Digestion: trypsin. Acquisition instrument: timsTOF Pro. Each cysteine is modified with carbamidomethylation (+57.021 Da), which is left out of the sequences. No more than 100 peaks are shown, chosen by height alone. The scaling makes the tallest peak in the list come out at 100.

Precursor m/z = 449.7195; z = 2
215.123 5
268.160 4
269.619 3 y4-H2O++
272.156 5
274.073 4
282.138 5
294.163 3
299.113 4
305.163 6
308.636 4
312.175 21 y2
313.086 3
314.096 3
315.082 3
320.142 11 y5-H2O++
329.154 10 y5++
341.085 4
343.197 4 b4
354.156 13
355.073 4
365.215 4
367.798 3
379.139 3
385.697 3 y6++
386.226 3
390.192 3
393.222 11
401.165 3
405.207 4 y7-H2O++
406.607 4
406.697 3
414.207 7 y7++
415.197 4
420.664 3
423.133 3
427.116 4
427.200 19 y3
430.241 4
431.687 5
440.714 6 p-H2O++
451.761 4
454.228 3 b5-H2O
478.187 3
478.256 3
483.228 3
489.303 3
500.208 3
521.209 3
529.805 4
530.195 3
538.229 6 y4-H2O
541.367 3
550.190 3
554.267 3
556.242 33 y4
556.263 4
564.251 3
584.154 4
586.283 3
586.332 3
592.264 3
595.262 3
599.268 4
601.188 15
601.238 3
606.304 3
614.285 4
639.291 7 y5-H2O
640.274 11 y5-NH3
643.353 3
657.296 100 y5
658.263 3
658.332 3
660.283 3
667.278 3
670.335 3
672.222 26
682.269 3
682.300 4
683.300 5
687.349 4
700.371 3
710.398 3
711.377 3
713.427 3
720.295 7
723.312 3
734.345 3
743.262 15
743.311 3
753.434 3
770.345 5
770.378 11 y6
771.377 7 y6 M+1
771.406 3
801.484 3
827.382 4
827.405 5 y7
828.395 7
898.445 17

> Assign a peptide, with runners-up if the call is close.
1. AGLTEDHR, 99%

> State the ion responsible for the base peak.
That's y5 at m/z 657.296, in other words the last 5 residues (TEDHR), charge 1+.

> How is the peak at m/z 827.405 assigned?
That peak, m/z 827.405, is y7: the last 7 residues (GLTEDHR), charge 1+.

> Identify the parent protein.
Single domain receiver protein MrrA (mrrA, A0A0H3CCE3), residues 89 to 96.